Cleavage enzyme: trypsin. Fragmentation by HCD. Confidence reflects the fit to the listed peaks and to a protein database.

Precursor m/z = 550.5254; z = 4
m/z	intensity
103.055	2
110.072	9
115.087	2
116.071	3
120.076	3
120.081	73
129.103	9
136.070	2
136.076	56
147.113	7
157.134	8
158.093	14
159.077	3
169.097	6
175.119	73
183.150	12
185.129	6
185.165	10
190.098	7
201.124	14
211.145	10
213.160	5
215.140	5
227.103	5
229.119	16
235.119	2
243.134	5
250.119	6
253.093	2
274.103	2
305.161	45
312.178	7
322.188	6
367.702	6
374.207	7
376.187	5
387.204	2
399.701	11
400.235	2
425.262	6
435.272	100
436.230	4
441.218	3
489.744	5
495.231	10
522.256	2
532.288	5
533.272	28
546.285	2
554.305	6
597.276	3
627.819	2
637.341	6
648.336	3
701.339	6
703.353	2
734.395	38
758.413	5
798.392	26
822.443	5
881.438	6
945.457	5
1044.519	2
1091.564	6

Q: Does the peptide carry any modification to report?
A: Yes. Modification list: oxidation on M14.

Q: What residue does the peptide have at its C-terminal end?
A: R, arginine.

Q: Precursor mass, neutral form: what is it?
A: 2198.072 Da, the result of (m/z minus 1.00728) times 4.

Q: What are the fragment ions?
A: 175.119 y1, 312.178 y2, 425.262 y3, 554.305 y4, 701.339 y5, 798.392 y6, 399.701 y6++, 945.457 y7, 495.231 b4, 441.218 b8++, 489.744 b9++, 1091.564 b10, 546.285 b10++, 627.819 b11++, 158.093 y1-NH3, 637.341 y5-CH4SO, 734.395 y6-CH4SO, 367.702 y6-CH4SO++, 169.097 int(PA), 183.150 int(PL-CO), 211.145 int(PL), 215.140 int(EL-CO), 235.119 int(HP), 243.134 int(EL), 253.093 int(DH), 374.207 int(PLY), 387.204 int(PAFA), 110.072 imm(H), 120.081 imm(F), 136.076 imm(Y)

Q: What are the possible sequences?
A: NKDHPAFAPLYFPM[Oxidation]ELHR
Confidence in the match: firm

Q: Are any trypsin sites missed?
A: After K2; 1 in total.